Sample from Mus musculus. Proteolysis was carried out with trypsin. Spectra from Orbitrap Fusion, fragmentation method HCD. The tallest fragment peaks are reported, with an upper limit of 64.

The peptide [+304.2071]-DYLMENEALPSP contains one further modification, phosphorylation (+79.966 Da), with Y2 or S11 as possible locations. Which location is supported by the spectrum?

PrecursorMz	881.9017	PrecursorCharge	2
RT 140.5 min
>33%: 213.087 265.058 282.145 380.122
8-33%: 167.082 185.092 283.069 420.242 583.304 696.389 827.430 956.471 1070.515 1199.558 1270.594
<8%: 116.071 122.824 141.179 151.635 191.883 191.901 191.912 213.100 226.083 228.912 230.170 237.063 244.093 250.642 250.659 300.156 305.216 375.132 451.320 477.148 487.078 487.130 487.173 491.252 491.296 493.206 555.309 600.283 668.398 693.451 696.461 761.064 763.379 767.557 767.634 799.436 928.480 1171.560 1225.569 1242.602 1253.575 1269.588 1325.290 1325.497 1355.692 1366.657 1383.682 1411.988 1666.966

A fit to y3 at 380.122, b3 at 696.389 and b8 at 1270.594 is obtained with S11 and not with Y2. With the modification at S11, the peptide reads [+304.2071]-DYLMENEALPS[+79.9663]P.

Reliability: 99%
Fragment matches: 116.071 y1, 185.092 y2-H3PO4, 226.083 int. EN-H2O, 244.093 int. EN, 265.058 y2-H2O, 282.145 y3-H3PO4, 283.069 y2, 305.216 whole tag, 375.132 int. MEN, 380.122 y3, 420.242 b1, 493.206 y4, 555.309 a2, 583.304 b2, 668.398 a3, 696.389 b3, 799.436 a4, 827.430 b4, 928.480 a5, 956.471 b5, 1070.515 b6, 1171.560 a7, 1199.558 b7, 1242.602 a8, 1253.575 b8-NH3, 1270.594 b8, 1355.692 a9, 1366.657 b9-NH3, 1383.682 b9